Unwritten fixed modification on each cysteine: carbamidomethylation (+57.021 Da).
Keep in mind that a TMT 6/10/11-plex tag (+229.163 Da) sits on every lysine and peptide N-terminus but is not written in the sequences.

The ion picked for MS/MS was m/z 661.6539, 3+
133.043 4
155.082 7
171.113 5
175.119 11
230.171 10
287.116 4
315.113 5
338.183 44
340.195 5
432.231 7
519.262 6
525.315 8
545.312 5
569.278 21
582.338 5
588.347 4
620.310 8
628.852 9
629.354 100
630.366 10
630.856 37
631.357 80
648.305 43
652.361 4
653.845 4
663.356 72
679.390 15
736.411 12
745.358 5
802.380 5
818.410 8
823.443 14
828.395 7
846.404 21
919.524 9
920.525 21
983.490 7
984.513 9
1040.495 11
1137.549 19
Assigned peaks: immonium C(cam) = 133.043, y1 = 175.119, tag ion = 230.171, int. PGC = 315.113, y7(2+) = 340.195, b2 = 432.231, b3 = 519.262, y5 = 525.315, y12(2+) = 569.278, y6 = 582.338, a4 = 620.310, b4 = 648.305, y7 = 679.390, y8 = 736.411, b5 = 745.358, a6 = 818.410, y9 = 823.443, b6-H2O = 828.395, b6 = 846.404, y11 = 1040.495, y12 = 1137.549
Call: SDSEPTPGCSGPGPGPVR - firm, 99%
PTMs: only the fixed ones
Theoretical neutral mass: 1981.9366 Da
Precursor error: +1.6 ppm
Stretches of unproven order: S1-D2, G8-C9, P14-V17

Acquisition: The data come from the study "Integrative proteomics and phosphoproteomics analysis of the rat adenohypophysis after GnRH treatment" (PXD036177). Origin (species): Rattus norvegicus. Conditions of this sample: material: adenohypophysis; multiplexed conditions: negative control and GnRH (gonadorelin) treated. Peptides were generated by digestion with trypsin. The fragmentation method was HCD, and the measurements were made on Q Exactive HF.